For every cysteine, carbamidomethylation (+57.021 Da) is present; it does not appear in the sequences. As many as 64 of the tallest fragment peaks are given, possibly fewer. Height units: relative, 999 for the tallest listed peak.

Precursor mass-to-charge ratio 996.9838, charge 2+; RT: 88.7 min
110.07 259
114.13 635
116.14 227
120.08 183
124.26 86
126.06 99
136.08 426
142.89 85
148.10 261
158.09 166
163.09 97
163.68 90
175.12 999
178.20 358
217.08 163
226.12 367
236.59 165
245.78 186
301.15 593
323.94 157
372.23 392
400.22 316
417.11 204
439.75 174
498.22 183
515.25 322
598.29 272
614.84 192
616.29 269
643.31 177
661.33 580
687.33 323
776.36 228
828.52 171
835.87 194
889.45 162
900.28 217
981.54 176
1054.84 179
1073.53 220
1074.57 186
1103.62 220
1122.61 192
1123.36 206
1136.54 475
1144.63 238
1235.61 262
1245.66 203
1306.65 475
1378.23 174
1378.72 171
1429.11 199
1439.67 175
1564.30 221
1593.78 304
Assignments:
175.12 → y1
661.33 → y6
776.36 → y7
1136.54 → y11
1235.61 → y12
1306.65 → y13
301.15 → b4
400.22 → b5
515.25 → b6
616.29 → b7
687.33 → b8
158.09 → y1-NH3
643.31 → y6-H2O
226.12 → b3-H2O
598.29 → b7-H2O
372.23 → a5
217.08 → int(DT)
120.08 → F immonium
Likeliest peptide: [Dimethyl]-GTGGVDTAAVGGVFDVSNADR, probability 90%
PTMs: dimethylation on the N-terminus
Elemental formula: C83H133N25O32
Intensity explained: 46%
Cleavages seen: 10 of 20
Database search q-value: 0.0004
Protein match: Creatine kinase B-type (Ckb, Q04447)
Location: 321-341
Taxon: Mus musculus
Measured neutral mass: 1991.953 Da

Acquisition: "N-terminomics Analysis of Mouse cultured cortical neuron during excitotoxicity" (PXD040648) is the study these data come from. Species: Mus musculus. The sample: strain: C57BL/6; material: primary cortical neurons (embryonic, 7 days in vitro); medium: neurobasal medium with B27; extract: N-terminal peptide enrichment (TAILS); fraction: fraction 2. Proteolysis was carried out with trypsin. MS/MS on LTQ Orbitrap, fragmentation by HCD.